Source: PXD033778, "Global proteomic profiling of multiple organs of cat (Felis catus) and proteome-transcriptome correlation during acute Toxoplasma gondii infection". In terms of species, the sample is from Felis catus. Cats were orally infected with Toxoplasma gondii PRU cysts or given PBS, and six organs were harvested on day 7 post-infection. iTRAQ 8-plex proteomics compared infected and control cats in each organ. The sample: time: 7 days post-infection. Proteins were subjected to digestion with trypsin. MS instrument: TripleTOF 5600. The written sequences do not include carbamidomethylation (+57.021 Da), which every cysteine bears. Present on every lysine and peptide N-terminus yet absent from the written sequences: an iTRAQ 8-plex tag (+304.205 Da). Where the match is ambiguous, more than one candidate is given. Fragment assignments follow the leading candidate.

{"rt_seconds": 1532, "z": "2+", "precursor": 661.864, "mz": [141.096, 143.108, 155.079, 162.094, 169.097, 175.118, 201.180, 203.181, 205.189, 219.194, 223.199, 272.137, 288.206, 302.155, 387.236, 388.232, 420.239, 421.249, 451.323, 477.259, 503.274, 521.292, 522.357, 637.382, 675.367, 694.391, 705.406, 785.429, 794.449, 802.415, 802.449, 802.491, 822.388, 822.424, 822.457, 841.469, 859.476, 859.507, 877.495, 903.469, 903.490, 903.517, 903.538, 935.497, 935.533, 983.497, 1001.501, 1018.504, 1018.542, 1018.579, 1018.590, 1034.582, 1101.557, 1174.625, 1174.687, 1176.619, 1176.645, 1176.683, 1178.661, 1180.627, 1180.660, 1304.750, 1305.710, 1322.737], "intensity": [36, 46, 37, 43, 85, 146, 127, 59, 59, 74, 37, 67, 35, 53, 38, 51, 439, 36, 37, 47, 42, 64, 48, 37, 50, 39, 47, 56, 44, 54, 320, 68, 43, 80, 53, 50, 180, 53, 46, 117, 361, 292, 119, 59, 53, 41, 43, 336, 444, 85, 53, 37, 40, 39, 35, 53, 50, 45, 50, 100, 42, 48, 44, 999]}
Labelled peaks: 175.118 -> y1; 388.232 -> y3; 705.406 -> y6; 802.449 -> y7; 903.517 -> y8; 420.239 -> b1; 521.292 -> b2; 675.367 -> b4; 822.424 -> b5; 935.497 -> b6; 1034.582 -> b7; 272.137 -> y2-NH3; 785.429 -> y7-NH3; 503.274 -> b2-H2O; 1322.737 -> parent
Top hit: DTPGFIVNR (90%)
Calculated mass: 1321.7297 Da; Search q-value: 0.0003; From protein: 3-hydroxyacyl-CoA dehydrogenase (HADH, A0ABI7YAW0); Species: Felis catus; Measured neutral mass: 1321.713 Da; Order not shown by the fragments: none